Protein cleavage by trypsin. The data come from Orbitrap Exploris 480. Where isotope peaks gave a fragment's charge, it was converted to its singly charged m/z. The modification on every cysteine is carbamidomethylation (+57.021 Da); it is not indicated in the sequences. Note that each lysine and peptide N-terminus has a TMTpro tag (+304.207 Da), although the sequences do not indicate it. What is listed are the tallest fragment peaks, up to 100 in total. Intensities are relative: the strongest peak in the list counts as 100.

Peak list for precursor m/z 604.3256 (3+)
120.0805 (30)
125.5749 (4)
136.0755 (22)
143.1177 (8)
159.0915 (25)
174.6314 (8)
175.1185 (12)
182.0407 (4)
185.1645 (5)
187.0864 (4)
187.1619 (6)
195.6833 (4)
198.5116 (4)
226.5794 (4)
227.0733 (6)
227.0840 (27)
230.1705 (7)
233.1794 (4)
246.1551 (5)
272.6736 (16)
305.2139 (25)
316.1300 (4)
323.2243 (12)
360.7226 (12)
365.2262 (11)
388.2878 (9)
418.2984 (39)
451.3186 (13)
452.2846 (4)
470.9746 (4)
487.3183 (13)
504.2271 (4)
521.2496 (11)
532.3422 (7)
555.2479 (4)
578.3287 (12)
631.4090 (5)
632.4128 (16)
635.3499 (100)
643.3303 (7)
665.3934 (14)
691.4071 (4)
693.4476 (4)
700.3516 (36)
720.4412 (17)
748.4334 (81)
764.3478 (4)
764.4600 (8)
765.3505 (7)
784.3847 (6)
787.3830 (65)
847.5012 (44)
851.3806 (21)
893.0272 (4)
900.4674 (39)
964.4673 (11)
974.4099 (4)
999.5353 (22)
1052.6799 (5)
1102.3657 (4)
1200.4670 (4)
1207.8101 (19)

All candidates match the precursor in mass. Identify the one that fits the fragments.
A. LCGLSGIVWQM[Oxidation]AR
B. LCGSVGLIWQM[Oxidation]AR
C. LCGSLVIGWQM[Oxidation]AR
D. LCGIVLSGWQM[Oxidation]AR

Answer: D

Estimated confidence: 99%
Assignments:
175.1185 → y1
246.1551 → y2
521.2496 → y4
764.3478 → y6
851.3806 → y7
964.4673 → y8
418.2984 → b1
578.3287 → b2
635.3499 → b3
748.4334 → b4
847.5012 → b5
504.2271 → y4-NH3
643.3303 → y5-CH4SO
700.3516 → y6-CH4SO
787.3830 → y7-CH4SO
900.4674 → y8-CH4SO
999.5353 → y9-CH4SO
720.4412 → a4
159.0915 → Imm-W
305.2139 → whole tag